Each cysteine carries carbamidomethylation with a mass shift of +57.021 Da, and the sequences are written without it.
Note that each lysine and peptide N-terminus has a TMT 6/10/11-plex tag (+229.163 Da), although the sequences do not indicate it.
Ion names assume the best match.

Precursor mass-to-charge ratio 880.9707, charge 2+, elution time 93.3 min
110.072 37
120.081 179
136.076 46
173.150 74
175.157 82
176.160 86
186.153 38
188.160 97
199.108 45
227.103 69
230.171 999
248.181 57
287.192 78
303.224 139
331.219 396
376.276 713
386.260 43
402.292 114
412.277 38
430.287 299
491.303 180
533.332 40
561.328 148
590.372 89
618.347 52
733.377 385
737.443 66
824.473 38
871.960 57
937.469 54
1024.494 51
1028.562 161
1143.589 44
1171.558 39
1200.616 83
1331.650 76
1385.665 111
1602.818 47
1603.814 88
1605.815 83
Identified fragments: 120.081 immonium F, 230.171 cleaved tag, 303.224 a1, 331.219 b1, 376.276 y1, 402.292 a2, 412.277 b2-H2O, 430.287 b2, 491.303 y2, 533.332 a3, 561.328 b3, 590.372 y3, 618.347 b4, 733.377 b5, 737.443 y4, 824.473 y5, 871.960 precursor-H2O 2+, 937.469 b7, 1024.494 b8, 1028.562 y7, 1143.589 y8, 1171.558 b9, 1200.616 y9, 1331.650 y10, 1385.665 b11
Call: TVMGDFGSFVDK, probability 99%
Mass error: +2.7 ppm
Backbone bonds with an ion: 10 of 11
Protein: Albumin (ALB, P49064)
Measured neutral mass: 1759.927 Da
Order taken from the database: F6-G7

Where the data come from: The sample was taken from Felis catus. Experimental condition: material: serum. The peptides come from proteins digested with trypsin. The spectra were recorded on Q Exactive.